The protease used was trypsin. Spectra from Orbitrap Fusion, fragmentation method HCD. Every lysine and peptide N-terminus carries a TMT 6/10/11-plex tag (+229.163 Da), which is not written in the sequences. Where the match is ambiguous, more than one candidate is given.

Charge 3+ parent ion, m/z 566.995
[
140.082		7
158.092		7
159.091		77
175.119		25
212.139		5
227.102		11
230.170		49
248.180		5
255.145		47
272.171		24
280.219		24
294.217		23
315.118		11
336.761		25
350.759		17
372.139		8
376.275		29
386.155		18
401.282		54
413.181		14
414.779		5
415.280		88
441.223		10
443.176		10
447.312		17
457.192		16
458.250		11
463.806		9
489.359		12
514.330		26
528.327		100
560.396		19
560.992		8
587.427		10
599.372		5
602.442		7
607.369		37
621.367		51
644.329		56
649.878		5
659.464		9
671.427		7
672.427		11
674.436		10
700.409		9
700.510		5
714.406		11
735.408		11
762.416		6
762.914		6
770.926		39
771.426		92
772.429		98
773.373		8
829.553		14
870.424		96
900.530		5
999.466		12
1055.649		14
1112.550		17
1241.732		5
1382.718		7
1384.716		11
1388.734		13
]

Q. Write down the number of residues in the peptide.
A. 9 residues long.

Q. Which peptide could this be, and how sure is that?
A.
  KLEPEWWPR, 99%

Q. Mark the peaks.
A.
m/z 158.092: y1-NH3
m/z 159.091: imm(W)
m/z 175.119: y1
m/z 227.102: internal EP
m/z 230.170: tag ion
m/z 255.145: y2-NH3
m/z 272.171: y2
m/z 294.217: b1++
m/z 350.759: b2++
m/z 413.181: internal PEW
m/z 415.280: b3++
m/z 441.223: y3-NH3
m/z 458.250: y3
m/z 463.806: b4++
m/z 528.327: b5++
m/z 560.992: precursor-H2O+++
m/z 587.427: b1
m/z 621.367: b6++
m/z 644.329: y4
m/z 700.510: b2
m/z 714.406: b7++
m/z 773.373: y5
m/z 829.553: b3
m/z 870.424: y6
m/z 999.466: y7
m/z 1055.649: b5
m/z 1112.550: y8
m/z 1241.732: b6

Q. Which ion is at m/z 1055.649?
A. The ion observed at m/z 1055.649 is b5. It represents the first 5 residues (KLEPE), charge 1+.

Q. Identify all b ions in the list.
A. b1, b2, b3, b4, b5, b6 and b7.

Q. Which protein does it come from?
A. Very-long-chain (3R)-3-hydroxyacyl-CoA dehydratase (Hacd2, Q8SYI0), residues 83 to 91.